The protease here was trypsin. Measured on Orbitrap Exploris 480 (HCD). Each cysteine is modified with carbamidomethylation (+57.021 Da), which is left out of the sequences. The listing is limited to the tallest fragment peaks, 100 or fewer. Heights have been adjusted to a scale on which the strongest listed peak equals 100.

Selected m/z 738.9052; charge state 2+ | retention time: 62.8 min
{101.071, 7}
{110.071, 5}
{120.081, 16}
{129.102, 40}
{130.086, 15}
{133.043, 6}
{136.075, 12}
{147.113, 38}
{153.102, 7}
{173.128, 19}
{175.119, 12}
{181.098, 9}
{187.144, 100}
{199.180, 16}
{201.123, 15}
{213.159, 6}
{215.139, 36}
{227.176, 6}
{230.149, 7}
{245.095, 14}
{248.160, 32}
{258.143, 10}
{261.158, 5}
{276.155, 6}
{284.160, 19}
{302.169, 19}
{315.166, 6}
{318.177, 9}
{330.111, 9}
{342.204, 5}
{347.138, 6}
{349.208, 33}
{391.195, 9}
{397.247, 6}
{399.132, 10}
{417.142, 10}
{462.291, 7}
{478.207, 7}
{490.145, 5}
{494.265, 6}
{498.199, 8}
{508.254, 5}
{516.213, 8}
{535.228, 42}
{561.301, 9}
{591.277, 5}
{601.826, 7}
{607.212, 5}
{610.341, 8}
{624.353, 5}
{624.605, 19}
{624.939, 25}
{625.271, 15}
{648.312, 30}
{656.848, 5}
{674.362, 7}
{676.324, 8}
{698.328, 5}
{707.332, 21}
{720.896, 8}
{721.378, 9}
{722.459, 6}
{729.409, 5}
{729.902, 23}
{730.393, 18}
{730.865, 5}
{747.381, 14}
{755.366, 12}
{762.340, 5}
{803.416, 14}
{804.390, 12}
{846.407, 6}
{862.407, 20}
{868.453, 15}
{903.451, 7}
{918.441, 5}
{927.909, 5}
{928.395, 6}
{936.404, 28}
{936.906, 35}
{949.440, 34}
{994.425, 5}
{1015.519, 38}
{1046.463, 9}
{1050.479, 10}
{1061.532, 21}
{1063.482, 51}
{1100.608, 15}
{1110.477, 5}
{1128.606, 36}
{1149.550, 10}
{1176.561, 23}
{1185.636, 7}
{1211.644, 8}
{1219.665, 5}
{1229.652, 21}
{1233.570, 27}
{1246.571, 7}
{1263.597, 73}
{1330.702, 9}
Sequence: SGIPREDLFITTK
Conf.: 99%
Competing matches: none
Calculated mass: 1475.7984 Da | Precursor error: -1.7 ppm | Measured neutral mass: 1475.796 Da
Peak annotations: 129.102 is y1-H2O | 1015.519 is b9 | 147.113 is y1 | 1128.606 is b10 | 349.208 is y3 | 248.160 is y2 | 729.902 is parent-H2O^2 | 1229.652 is b11 | 730.393 is parent-NH3^2 | 120.081 is imm F | 1100.608 is a10 | 130.086 is y1-NH3 | 868.453 is b8 | 755.366 is b7 | 258.143 is b3 | 1330.702 is b12 | 1211.644 is b11-H2O | 610.341 is y10^2 | 462.291 is y4 | 601.826 is y10-NH3^2 | 230.149 is a3 | 494.265 is b5-NH3 | 656.848 is b12-H2O^2 | 1219.665 is y10
Probable co-eluting peptide: TISLNSDVIGCGGGK, 2+, precursor 739.37. Ions: 215.139 is b2 | 261.158 is y3 | 302.169 is b3 | 318.177 is y4 | 478.207 is y5 | 535.228 is y6 | 648.312 is y7 | 747.381 is y8 | 862.407 is y9 | 949.440 is y10 | 1063.482 is y11 | 1176.561 is y12 | 1263.597 is y13